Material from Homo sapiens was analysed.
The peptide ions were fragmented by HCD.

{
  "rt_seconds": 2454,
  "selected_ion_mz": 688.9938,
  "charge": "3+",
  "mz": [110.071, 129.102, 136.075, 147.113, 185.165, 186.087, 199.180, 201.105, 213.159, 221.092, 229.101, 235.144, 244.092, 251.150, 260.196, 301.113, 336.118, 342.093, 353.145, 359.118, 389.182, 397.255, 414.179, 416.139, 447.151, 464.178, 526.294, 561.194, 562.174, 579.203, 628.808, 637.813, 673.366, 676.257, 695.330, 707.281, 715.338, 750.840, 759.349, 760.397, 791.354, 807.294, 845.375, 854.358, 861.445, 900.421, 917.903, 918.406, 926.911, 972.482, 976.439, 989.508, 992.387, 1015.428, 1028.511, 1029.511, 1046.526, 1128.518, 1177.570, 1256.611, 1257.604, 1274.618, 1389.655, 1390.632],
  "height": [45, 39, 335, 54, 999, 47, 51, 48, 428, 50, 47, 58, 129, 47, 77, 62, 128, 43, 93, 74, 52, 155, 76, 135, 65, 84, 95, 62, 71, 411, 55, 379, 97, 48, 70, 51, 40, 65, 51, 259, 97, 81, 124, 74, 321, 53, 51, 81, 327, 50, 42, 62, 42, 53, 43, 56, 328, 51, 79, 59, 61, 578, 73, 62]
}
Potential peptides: {"IVYGDQDPMGQTSFEHLK": "confident"}
PTMs: none
Theoretical neutral mass: 2063.9622 Da
Error: -1.3 ppm
Explained intensity: 81%
From protein: Putative protein-lysine deacylase ABHD14B (ABHD14B, Q96IU4)
Residues: 156-173
Order not fixed by the main ion series: G4-D5
Marked peaks: 110.07 -> immonium H | 129.10 -> y1-H2O | 136.08 -> immonium Y | 147.11 -> y1 | 185.17 -> a2 | 186.09 -> int. GQ | 201.11 -> int. PM-CO | 213.16 -> b2 | 221.09 -> int. YG | 229.10 -> int. PM | 244.09 -> int. DQ | 251.15 -> int. HL | 260.20 -> y2 | 301.11 -> int. GDQ | 336.12 -> int. YGD | 359.12 -> int. DQD | 397.26 -> y3 | 414.18 -> int. FEH | 416.14 -> int. GDQD | 464.18 -> int. YGDQ | 526.29 -> y4 | 628.81 -> y11-H2O^2 | 637.81 -> y11^2 | 673.37 -> y5 | 695.33 -> y12^2 | 750.84 -> y13-NH3^2 | 759.35 -> y13^2 | 760.40 -> y6 | 791.35 -> b7 | 845.38 -> y15^2 | 861.45 -> y7 | 917.90 -> y16-H2O^2 | 918.41 -> y16-NH3^2 | 926.91 -> y16^2 | 972.48 -> y8-NH3 | 976.44 -> y17^2 | 989.51 -> y8 | 1028.51 -> y9-H2O | 1046.53 -> y9 | 1177.57 -> y10 | 1256.61 -> y11-H2O | 1257.60 -> y11-NH3 | 1274.62 -> y11 | 1389.66 -> y12